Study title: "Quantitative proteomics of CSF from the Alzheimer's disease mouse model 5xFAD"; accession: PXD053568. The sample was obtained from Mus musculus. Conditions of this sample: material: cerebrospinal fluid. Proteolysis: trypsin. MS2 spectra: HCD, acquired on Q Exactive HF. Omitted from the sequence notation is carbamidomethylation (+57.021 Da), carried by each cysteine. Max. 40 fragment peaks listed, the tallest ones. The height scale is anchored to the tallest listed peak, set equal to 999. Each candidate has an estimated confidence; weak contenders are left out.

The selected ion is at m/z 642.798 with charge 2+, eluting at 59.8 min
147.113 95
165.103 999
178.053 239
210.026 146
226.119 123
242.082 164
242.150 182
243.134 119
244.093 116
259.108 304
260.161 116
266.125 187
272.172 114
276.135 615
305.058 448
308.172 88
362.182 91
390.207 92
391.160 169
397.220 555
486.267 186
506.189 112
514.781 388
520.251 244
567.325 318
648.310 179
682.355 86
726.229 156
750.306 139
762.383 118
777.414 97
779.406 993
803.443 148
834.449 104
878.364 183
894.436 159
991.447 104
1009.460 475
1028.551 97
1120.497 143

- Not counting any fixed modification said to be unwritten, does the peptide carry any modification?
  None to report.

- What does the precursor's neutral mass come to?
  (m/z − 1.00728) × 2 = 1283.581 Da.

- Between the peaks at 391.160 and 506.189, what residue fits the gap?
  For a gap of 115.029, the match is aspartate (D), with residue mass 115.027.

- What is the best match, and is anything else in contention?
  FQDDPDGLHQL (0.99)

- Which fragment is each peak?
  {"y2-H2O+": 242.15, "y2-NH3+": 243.13, "QD internal": 244.09, "b2-NH3+": 259.11, "y2+": 260.16, "HQ internal": 266.13, "b2+": 276.14, "GLH internal": 308.17, "y7++": 390.21, "b3+": 391.16, "y3+": 397.22, "b4+": 506.19, "PDGLH internal": 520.25, "y5+": 567.33, "PDGLHQ internal": 648.31, "y6+": 682.36, "y7-NH3+": 762.38, "y7+": 779.41, "y8+": 894.44, "y9-H2O+": 991.45, "y9+": 1009.46, "y10-NH3+": 1120.50}